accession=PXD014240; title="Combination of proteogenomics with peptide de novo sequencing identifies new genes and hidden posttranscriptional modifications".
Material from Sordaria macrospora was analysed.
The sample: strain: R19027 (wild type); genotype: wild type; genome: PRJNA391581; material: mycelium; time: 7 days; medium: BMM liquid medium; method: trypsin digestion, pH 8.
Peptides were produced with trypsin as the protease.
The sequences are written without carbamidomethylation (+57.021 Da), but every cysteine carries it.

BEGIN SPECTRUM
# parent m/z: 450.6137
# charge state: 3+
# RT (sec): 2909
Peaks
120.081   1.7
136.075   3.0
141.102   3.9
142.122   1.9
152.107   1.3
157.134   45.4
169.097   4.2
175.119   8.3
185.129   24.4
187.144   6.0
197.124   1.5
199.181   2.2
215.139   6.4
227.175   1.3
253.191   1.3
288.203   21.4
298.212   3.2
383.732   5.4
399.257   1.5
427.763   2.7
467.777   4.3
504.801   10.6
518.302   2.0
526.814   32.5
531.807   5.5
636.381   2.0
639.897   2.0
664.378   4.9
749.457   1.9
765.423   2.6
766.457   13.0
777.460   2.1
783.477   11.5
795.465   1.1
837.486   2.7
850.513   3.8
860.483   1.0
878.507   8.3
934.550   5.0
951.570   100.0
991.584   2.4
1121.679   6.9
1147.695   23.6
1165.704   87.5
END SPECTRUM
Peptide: ALLTPAPLRELR
Confidence in the match: 99%
Mods: none | Chemical formula: C61H108N18O16 | Monoisotopic mass: 1348.8191 Da | Bonds covered: 8 of 11 | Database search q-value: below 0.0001 | From protein: Eukaryotic translation initiation factor 5B (SMACR_01718, A0A8S9A5E6) | Observed mass: 1348.819 Da
Peak annotations: y8+ = 951.570 | y10+ = 1165.704 | a2+ = 157.134 | y9++ = 526.814 | b2+ = 185.129 | y10-H2O+ = 1147.695 | y2+ = 288.203 | y6-NH3+ = 766.457 | y6+ = 783.477 | y1+ = 175.119 | int LT = 215.139 | int LT-CO = 187.144 | y6-NH3++ = 383.732 | y8-NH3+ = 934.550 | int PAPLRE = 664.378 | y8-NH3++ = 467.777 | int PA = 169.097 | int PA-CO = 141.102 | b3+ = 298.212 | y7++ = 427.763 | y7-NH3+ = 837.486 | int LL-CO = 199.181 | y9-NH3++ = 518.302 | y11++ = 639.897 | b4+ = 399.257 | int LL = 227.175